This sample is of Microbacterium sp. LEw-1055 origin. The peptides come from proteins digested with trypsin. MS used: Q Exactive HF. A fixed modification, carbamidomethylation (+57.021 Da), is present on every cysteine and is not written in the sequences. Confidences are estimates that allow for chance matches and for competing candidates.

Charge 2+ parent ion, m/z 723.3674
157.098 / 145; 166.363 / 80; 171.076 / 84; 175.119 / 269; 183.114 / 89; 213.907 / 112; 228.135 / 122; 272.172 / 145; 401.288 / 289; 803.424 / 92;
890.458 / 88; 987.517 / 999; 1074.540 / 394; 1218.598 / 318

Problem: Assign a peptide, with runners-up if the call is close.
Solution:
1. GAVGSSPSSEADILR, probability 99%

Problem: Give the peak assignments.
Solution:
- int VG, 157.098
- y1, 175.119
- b3, 228.135
- y3, 401.288
- y7, 803.424
- y8, 890.458
- y9, 987.517
- y10, 1074.540
- y12, 1218.598

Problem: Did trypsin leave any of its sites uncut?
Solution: None.

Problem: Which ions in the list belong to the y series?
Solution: y1, y3, y7, y8, y9, y10 and y12.